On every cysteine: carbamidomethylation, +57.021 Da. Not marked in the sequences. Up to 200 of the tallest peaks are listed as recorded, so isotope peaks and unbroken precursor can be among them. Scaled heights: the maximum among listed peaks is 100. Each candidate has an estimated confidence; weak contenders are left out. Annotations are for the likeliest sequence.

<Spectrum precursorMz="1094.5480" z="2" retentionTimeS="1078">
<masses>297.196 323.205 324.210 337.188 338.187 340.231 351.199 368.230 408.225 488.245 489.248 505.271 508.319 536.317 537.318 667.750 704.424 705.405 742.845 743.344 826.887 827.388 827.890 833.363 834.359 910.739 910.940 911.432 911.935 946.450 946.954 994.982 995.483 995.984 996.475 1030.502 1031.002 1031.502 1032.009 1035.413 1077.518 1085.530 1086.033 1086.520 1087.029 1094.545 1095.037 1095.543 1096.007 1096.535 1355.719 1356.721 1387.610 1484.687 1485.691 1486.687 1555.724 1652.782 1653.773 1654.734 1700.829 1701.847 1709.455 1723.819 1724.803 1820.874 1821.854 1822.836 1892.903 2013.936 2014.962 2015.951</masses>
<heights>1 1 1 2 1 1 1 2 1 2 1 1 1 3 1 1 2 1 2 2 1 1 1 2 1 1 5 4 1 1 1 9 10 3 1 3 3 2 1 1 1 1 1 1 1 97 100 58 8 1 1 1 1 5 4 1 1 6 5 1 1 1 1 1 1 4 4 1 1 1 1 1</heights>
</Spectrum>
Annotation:
297.196,b3
337.188,internal APAP
340.231,a4
351.199,b4-NH3
368.230,b4
488.245,y4
489.248,y4 13C
536.317,b6
537.318,b6 13C
742.845,y14++
743.344,y14++ 13C
826.887,y16++
827.388,y16++ 13C
827.890,y16++ 13C2
833.363,y7
834.359,y7 13C
910.940,y18++
946.450,y19++
946.954,y19++ 13C
994.982,y20++
995.483,y20++ 13C
995.984,y20++ 13C2
1030.502,y21++
1031.002,y21++ 13C
1031.502,y21++ 13C2
1032.009,y21++ 13C3
1035.413,y9
1085.530,precursor-H2O++
1086.033,precursor-NH3++
1094.545,precursor++
1095.037,precursor++ 13C
1095.543,precursor++ 13C2
1355.719,b15
1356.721,b15 13C
1387.610,y13
1484.687,y14
1485.691,y14 13C
1486.687,y14 13C2
1555.724,y15
1652.782,y16
1653.773,y16 13C
1700.829,b18
1723.819,y17
1820.874,y18
2013.936,b21
Peptide: KAPAPAPAPPAALSDESEPTDR [firm, 99%]
Modifications: none | Calculated mass: 2187.0808 Da | Share of listed intensity explained: 91% | Backbone bonds with an ion: 13 of 21 | Species: Myxococcus xanthus | Measured neutral mass: 2187.081 Da | Residues whose order the peaks leave open: P10-L13, S14-D15, E16-E18, P19-D21

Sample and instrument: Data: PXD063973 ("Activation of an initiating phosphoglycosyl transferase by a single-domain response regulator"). Taxonomy: Myxococcus xanthus DK 1622. Proteins were proteolysed with trypsin. MS/MS on Orbitrap Exploris 480, fragmentation by HCD.